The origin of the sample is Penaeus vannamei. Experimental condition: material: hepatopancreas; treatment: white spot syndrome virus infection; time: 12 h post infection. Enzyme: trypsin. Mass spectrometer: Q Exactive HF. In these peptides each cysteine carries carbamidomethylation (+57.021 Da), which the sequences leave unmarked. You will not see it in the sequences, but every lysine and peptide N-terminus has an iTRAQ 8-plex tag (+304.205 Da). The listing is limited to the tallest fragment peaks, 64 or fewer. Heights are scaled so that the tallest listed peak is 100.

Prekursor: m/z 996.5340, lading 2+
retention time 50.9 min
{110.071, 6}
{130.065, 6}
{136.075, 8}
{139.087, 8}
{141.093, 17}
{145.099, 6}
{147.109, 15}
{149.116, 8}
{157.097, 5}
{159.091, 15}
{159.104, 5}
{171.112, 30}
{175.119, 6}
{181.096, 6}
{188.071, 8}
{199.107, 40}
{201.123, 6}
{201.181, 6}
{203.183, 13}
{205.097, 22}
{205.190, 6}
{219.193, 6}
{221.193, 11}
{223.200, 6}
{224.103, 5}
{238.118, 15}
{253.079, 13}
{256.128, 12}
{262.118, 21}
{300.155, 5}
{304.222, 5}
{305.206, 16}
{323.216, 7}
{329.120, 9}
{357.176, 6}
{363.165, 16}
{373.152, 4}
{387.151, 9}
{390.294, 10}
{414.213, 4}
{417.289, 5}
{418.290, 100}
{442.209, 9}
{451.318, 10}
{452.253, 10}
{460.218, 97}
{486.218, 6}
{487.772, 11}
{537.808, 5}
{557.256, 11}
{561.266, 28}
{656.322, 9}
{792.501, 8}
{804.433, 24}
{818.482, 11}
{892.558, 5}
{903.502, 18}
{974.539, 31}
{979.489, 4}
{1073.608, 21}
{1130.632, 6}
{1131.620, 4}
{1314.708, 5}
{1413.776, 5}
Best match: LPSSDVAVGTTVTPTGW - very high, 99%
Precursor mass error: +0.8 ppm | Explained intensity: 66% | Backbone bonds with an ion: 11 of 16 | Neutral mass: 1991.053 Da | Cleavage: one end was not made by the enzyme | Order taken from the database: P2-D5, T10-V12
Annotated peaks: 418.290 -> b1 | 460.218 -> y4 | 199.107 -> TP internal | 974.539 -> b7 | 171.112 -> VA internal | 561.266 -> y5 | 804.433 -> b5 | 205.097 -> y1 | 262.118 -> y2 | 1073.608 -> b8 | 903.502 -> b6 | 363.165 -> y3 | 159.091 -> immonium W | 238.118 -> PTG-18 internal | 256.128 -> PTG internal | 557.256 -> PSSDVA internal | 442.209 -> y4-18 | 387.151 -> PSSD internal | 357.176 -> TPTG internal | 1130.632 -> b9 | 201.123 -> TV internal | 181.096 -> TP-18 internal | 486.218 -> PSSDV internal | 1314.708 -> b11-18 | 1413.776 -> b12-18 | 300.155 -> TPT internal | 157.097 -> VG internal